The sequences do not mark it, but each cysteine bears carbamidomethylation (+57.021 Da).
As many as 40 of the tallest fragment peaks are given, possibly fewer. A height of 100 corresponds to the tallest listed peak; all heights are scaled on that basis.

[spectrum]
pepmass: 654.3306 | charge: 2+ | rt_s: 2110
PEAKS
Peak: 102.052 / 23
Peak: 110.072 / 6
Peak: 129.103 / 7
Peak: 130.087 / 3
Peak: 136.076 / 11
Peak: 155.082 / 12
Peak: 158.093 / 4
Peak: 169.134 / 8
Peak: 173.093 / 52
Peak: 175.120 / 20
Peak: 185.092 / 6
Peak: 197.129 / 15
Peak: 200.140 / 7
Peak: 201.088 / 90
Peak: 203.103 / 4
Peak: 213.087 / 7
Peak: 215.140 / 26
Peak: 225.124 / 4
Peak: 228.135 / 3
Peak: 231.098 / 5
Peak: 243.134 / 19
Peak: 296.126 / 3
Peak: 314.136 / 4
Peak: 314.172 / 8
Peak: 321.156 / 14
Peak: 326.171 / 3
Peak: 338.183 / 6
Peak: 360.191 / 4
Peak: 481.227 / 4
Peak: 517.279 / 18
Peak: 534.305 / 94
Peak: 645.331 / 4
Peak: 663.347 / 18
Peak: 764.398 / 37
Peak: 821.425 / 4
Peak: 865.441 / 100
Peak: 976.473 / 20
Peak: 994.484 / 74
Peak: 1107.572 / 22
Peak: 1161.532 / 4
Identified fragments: 175.12 is y1, 338.18 is y2, 534.31 is y4, 663.35 is y5, 764.40 is y6, 865.44 is y7, 994.48 is y8, 1107.57 is y9, 201.09 is b2, 314.17 is b3, 158.09 is y1-NH3, 321.16 is y2-NH3, 517.28 is y4-NH3, 976.47 is y8-H2O, 173.09 is a2, 169.13 is int(PV-CO), 185.09 is int(TT-H2O), 197.13 is int(PV), 203.10 is int(TT), 213.09 is int(ET-H2O), 215.14 is int(EI-CO), 225.12 is int(EI-H2O), 231.10 is int(ET), 243.13 is int(EI), 326.17 is int(EPV), 360.19 is int(PVY), 136.08 is immonium Y
Peptide matches:
1. AEIETTEPVYR	confident, 99%
Modifications: none | Theoretical neutral mass: 1306.6405 Da | Mass error: +4.7 ppm | Intensity explained: 89% | Bond coverage: 8 of 10 | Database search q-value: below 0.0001 | Protein match: Ig-like domain-containing protein (TPHV1_120073, A0A0B7GQT3) | Observed mass: 1306.647 Da | Stretches of unproven order: A1-E2, P8-V9

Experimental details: Conditions of this sample: material: cell pellet. Protein digestion was performed with trypsin. Which instrument? Q Exactive.